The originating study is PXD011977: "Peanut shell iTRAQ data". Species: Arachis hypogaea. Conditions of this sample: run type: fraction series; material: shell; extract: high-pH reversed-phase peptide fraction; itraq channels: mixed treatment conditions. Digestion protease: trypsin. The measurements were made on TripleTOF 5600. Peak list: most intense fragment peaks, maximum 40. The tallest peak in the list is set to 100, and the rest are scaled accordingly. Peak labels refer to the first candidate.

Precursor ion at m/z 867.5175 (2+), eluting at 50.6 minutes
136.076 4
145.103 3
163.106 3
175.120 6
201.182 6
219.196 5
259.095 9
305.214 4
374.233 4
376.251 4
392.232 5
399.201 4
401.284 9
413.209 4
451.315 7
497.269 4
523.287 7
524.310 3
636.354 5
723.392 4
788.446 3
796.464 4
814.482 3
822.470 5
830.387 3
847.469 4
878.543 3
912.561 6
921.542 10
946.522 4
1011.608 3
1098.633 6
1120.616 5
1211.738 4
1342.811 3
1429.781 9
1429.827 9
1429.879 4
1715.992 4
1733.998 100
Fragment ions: {"175.120": "y1", "401.284": "y3", "912.561": "y8", "1011.608": "y9", "1098.633": "y10", "1211.738": "y11", "523.287": "b2", "723.392": "b4", "822.470": "b5", "921.542": "b6", "796.464": "y7-NH3", "305.214": "tag ion"}
Best hit: [iTRAQ8plex]-SMLSVVPLSDILR, 99%
Theoretical neutral mass: 1733.0064 Da | Error: +8.1 ppm | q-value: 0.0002 | Precursor neutral mass: 1733.020 Da | Order taken from the database: S1-M2, P7-D10